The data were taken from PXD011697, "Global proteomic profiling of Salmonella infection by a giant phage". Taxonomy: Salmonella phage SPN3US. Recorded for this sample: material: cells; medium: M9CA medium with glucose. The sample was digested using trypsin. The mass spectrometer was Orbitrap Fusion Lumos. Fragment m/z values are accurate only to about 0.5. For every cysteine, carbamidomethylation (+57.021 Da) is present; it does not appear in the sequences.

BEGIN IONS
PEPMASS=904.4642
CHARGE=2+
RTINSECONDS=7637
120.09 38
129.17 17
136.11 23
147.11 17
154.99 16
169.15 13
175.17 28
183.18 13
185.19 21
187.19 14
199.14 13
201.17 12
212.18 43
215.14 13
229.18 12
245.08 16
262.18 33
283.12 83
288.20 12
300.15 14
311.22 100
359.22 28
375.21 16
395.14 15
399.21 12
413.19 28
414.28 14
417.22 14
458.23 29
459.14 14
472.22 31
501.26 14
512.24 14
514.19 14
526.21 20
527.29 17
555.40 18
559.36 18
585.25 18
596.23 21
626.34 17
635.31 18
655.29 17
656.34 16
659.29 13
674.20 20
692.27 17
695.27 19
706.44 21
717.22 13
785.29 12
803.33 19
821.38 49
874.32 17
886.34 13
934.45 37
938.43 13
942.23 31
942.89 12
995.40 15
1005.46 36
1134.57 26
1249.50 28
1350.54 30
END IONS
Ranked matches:
- [+26.0157]-AGGVFTDEAIDAYIALR, probability 90%
Precursor mass error: -0.8 ppm
Stretches of unproven order: A1-G2
Interpreted peaks:
ion	m/z
Imm-F	120.09
Imm-Y	136.11
b2	154.99
y1	175.17
b3	212.18
a4	283.12
y2	288.20
b4	311.22
y3	359.22
b5	458.23
y4	472.22
b6	559.36
y5	635.31
b7	674.20
y6	706.44
b8-H2O	785.29
b8	803.33
y7	821.38
b9	874.32
y8	934.45
y9	1005.46
y10	1134.57
y11	1249.50
y12	1350.54